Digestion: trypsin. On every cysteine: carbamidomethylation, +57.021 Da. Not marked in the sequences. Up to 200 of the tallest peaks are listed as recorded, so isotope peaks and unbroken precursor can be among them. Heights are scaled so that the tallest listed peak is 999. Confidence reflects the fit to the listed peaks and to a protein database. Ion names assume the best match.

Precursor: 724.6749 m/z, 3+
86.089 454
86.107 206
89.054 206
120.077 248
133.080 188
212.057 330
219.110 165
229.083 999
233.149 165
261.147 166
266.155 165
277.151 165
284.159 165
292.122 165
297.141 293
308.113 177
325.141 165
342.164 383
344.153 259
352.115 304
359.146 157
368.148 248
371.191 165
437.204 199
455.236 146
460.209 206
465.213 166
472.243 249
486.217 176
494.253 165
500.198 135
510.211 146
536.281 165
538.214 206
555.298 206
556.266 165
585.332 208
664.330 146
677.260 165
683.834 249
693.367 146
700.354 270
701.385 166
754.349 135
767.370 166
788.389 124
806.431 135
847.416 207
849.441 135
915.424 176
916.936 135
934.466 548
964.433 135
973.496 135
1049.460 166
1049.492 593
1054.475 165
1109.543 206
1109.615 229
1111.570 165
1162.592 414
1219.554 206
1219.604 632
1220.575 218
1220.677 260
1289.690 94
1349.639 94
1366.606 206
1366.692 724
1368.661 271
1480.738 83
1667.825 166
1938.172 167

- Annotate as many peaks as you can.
  472.243: y4; 585.332: y5 +I; 700.354: y6 +D; 847.416: y7 +F; 934.466: y8 +S; 1049.492: y9 +N[Deamidated]; 1162.592: y10 +L; 1219.604: y11 +G; 683.834: y12^2 +F; 1667.825: y15 +GMI; 1349.639: y12-NH3; 788.389: b7-H2O; 1220.575: b11-H2O; 465.213: int. LYGM

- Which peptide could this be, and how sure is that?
  NNLYGMIFGLN[Deamidated]SFDITSHK
How sure: 0.99

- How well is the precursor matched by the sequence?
  A theoretical m/z of 724.6859 puts the error at -15.1 ppm.